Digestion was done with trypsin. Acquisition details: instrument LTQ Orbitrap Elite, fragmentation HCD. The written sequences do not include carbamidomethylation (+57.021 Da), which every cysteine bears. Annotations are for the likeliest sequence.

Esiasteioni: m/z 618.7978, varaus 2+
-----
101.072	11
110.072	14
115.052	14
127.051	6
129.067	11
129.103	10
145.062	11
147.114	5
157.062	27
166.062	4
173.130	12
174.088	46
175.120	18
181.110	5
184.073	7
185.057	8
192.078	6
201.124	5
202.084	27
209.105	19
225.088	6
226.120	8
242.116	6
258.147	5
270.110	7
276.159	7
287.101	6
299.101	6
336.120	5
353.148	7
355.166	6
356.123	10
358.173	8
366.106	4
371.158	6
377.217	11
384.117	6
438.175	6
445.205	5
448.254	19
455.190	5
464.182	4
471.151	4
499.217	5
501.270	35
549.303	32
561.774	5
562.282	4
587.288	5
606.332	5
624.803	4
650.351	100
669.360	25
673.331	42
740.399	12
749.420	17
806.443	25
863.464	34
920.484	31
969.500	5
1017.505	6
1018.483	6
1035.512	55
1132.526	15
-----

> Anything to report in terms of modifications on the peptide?
Yes, the following: deamidation on N3.

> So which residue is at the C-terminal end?
Arginine (R).

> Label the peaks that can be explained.
175.120 is y1; 377.217 is y3; 448.254 is y4; 549.303 is y5; 650.351 is y6; 749.420 is y7; 806.443 is y8; 863.464 is y9; 920.484 is y10; 1035.512 is y11; 561.774 is y12^2; 202.084 is b2; 1017.505 is y11-H2O; 1018.483 is y11-NH3; 184.073 is b2-H2O; 185.057 is b2-NH3; 299.101 is b3-H2O; 356.123 is b4-H2O; 471.151 is b6-NH3; 174.088 is a2; 115.052 is int(GG); 173.130 is int(VT-CO); 201.124 is int(VT); 258.147 is int(GVT); 287.101 is int(N[Deamidated]GGG)

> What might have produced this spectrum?
NSN[Deamidated]GGGVTTATTR (prob. 99%)

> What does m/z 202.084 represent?
m/z 202.084 represents b2, namely the first 2 residues (NS), charge 1+.

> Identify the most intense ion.
You are looking at y6 at m/z 650.351, which corresponds to the last 6 residues (TTATTR), charge 1+.